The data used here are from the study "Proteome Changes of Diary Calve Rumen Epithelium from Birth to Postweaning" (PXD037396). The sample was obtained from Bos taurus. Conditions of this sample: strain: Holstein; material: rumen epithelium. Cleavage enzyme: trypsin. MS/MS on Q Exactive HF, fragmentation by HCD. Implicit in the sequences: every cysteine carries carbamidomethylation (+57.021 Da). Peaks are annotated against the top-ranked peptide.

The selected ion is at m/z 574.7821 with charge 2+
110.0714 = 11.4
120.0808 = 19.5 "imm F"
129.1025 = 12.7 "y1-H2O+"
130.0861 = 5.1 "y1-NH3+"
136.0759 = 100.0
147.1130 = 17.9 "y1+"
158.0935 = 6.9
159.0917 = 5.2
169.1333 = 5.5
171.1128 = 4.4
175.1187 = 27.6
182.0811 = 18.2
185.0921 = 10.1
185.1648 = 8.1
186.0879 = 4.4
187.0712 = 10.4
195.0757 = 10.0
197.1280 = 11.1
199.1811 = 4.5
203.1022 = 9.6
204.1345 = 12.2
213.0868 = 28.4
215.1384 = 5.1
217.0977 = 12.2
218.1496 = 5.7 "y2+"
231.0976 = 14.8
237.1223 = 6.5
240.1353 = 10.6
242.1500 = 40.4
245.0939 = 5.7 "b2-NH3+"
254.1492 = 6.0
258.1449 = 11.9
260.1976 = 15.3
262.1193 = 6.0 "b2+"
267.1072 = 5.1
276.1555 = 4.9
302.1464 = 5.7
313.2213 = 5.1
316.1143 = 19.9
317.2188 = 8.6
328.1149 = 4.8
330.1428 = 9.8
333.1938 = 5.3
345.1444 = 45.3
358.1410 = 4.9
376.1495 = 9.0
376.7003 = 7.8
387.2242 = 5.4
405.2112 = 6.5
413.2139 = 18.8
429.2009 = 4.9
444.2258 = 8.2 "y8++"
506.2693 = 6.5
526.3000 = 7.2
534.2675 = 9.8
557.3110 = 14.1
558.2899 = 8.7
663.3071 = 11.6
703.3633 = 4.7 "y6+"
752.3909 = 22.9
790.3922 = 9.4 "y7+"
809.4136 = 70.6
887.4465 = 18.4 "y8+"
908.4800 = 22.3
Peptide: FNPSQEVEAK
Confidence: highly likely
Competing matches: none found
Chemical formula: C50H77N13O18 | Explained intensity: 13% | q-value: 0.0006 | Protein match: Solute carrier family 26 member 3 (SLC26A3, F1N207) | Organism: Bos taurus
Likely interfering peptide: AGLVGPELHEK (2+), giving b3+ 242.15, y2+ 276.16, y3+ 413.21, y4+ 526.30, y6+ 752.39, y7+ 809.41, y8+ 908.48